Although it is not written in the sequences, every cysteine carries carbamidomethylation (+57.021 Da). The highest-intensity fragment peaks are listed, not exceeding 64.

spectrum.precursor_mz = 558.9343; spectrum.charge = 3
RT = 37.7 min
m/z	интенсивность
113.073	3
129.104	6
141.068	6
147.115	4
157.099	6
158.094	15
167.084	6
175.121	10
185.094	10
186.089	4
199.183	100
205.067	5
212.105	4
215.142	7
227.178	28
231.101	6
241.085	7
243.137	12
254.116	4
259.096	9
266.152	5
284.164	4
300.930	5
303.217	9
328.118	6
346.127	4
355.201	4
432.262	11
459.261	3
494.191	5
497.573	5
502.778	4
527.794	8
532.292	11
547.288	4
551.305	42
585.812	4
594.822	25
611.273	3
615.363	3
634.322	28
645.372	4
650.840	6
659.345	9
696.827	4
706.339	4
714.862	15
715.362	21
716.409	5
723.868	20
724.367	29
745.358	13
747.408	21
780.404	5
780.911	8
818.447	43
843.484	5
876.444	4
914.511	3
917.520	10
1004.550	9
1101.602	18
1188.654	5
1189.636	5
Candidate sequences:
#1 NAPNDTWCAIGGDKR (good)
PTMs: only the fixed ones
Chemical formula: C69H107N23O24S
Calculated mass: 1673.7580 Da
Bond coverage: 8 of 14
Protein: UPF0637 protein RAK27_16230 (RAK27_16230, A0AAW9K660)
Protein's organism: Carnobacterium maltaromaticum
Neutral mass: 1673.781 Da
Residues whose order the peaks leave open: N1-A2, N4-W7, G11-D13
Peak annotations:
a2	158.094
y13^2+	745.358
y5	532.292
y1	175.121
y2	303.217
y7	716.409
y8	876.444
y12^2+	696.827
b2	186.089
y6	645.372

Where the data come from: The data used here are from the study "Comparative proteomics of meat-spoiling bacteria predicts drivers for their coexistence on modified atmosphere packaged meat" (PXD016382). The protein sample was treated with trypsin for digestion. Spectra were acquired by HCD fragmentation; the instrument was Q Exactive HF-X.